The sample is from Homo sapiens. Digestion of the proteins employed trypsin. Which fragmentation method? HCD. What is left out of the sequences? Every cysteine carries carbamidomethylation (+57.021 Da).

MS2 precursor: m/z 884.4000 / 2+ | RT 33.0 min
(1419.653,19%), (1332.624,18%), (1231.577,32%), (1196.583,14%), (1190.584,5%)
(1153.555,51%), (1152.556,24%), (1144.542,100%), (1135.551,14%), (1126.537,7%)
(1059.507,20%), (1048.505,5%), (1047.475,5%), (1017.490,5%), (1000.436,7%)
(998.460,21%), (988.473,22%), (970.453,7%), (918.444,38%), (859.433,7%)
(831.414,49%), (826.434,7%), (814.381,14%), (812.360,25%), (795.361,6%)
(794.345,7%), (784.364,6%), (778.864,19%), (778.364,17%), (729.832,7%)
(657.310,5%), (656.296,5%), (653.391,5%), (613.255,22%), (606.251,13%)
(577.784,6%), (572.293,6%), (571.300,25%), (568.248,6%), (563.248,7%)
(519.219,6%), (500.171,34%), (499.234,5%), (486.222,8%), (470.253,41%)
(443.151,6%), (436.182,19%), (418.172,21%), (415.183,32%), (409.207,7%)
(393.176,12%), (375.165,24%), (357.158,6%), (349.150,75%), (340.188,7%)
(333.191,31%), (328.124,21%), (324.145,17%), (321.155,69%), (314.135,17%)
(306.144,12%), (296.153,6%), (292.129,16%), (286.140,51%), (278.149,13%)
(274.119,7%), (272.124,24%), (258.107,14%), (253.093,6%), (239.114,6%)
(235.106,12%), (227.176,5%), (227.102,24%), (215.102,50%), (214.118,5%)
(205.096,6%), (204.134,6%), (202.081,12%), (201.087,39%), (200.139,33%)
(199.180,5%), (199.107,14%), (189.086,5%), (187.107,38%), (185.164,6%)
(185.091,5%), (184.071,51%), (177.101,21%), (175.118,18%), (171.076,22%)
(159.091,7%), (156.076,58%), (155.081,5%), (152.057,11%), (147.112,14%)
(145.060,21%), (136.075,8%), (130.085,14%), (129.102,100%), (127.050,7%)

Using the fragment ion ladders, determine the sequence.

Precursor m/z = 884.4000, charge = 2+, neutral mass = 1766.785 Da.

y-ion ladder, read starting at the C-terminus, from H2O plus a proton (19.018):
y1 147.112: +128.094 = K
y2 333.191: +186.079 = W
y3 470.253: +137.062 = H
y4 571.300: +101.047 = T
y6 831.414: +260.114 = a gap that may be L/I + M(+15.99), or P + Y (this step gives no order)
y7 918.444: +87.030 = S
y8 1047.475: +129.031 = E
y9 1144.542: +97.067 = P
y10 1231.577: +87.035 = S
y11 1332.624: +101.047 = T
y12 1419.653: +87.029 = S
Remainder from the last y ion to MH+: 348.14 = a gap of unknown composition

The b series is read from the N-terminus and starts from a proton (1.007):
b? 145.060: +144.053 = a gap that may be G + S (this step gives no order)
b? 202.081: +57.021 = G
b? 349.150: +147.069 = F
b? 436.182: +87.032 = S

Combined: [144.053]GFSTSPES[260.114]THWK. These steps give only the mass of each gap.

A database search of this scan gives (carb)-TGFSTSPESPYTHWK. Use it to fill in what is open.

144.053 Da is (carb)-T, whose residues add up to 144.053.
260.114 Da is PY, whose residues add up to 260.116.
The whole peptide comes to 1766.790 Da, against 1766.785 measured.

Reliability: 99%
Fragment assignments:
mz,ion
1144.542,y9
129.102,y1-18
349.150,b3
321.155,a3
184.071,b2-18
286.140,int. TSP
831.414,y6
470.253,y3
918.444,y7
415.183,int. TSPE
1231.577,y10
333.191,y2
571.300,y4
418.172,b4-18
145.060,b1
1419.653,y12
436.182,b4
1332.624,y11
314.135,int. SPE
292.129,int. GFS
147.112,y1
130.085,y1-17
814.381,y6-17
606.251,b6-18
393.176,int. GFST
202.081,b2
136.075,imm Y
159.091,imm W
274.119,int. GFS-18
1126.537,y9-18
519.219,b5-18
1047.475,y8